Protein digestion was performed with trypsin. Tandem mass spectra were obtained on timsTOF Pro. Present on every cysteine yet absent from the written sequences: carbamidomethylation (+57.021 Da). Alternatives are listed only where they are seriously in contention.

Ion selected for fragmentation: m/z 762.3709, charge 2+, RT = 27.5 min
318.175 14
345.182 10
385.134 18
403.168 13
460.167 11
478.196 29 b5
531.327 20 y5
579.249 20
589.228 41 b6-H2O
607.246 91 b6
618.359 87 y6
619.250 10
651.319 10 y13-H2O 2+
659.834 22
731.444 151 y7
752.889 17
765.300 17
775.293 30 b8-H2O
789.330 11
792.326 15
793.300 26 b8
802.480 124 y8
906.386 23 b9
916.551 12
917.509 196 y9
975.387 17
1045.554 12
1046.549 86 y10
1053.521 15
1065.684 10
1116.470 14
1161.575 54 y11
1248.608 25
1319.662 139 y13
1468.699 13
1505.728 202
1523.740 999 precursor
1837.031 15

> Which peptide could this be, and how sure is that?
GFGTDEN[+0.9840]ALSSAVVR, 99%

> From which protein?
Annexin (Annexin) Family (AM587_10006581, A0A0W8DM90), residues 270 to 284 (not unique: other genes encoding it, 3).

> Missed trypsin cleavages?
None.

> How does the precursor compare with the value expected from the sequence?
The theoretical value, m/z 762.3705, yields a relative error of +0.6 ppm.

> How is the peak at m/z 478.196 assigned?
m/z 478.196 is identified as b5, representing the first 5 residues (GFGTD), charge 1+.